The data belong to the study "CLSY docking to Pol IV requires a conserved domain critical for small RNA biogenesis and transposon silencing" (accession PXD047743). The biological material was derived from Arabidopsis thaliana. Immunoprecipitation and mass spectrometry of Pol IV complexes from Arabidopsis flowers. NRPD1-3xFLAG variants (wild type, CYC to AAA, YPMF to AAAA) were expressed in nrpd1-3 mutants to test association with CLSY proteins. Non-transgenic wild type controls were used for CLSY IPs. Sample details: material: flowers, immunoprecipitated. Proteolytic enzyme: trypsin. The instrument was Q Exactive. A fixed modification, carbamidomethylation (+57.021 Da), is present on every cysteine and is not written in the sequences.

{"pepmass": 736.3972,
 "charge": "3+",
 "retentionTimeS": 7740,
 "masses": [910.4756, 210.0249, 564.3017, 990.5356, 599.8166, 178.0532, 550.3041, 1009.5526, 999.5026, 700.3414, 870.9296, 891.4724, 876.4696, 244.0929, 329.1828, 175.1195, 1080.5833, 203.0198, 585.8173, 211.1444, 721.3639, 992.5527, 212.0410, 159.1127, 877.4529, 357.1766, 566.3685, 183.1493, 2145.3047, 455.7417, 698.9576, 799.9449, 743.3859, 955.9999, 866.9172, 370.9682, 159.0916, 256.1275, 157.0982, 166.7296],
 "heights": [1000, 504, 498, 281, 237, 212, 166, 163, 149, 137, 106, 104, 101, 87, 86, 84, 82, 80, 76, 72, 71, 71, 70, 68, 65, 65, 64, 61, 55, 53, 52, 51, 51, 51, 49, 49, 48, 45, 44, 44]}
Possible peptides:
1. AGDLVHQIGVHAVPIFTNYR (very high, 99%)
Elemental formula: C101H155N29O27 | Calculated mass: 2206.1647 Da | Mass error: +2.3 ppm | Cleavages seen: 11 of 19 | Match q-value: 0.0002 | Order not fixed by the main ion series: A1-D3, H6-Q7, I8-G9, P14-I15, F16-Y19
Peak labels: y7 = 910.4756; b11++ = 564.3017; b10 = 990.5356; b12++ = 599.8166; y8 = 1009.5526; y5 = 700.3414; b9 = 891.4724; y15++ = 876.4696; b3 = 244.0929; a4 = 329.1828; y1 = 175.1195; y9 = 1080.5833; internal-PI = 211.1444; b7 = 721.3639; b4 = 357.1766; internal-PI-CO = 183.1493; y7++ = 455.7417; internal-GV = 157.0982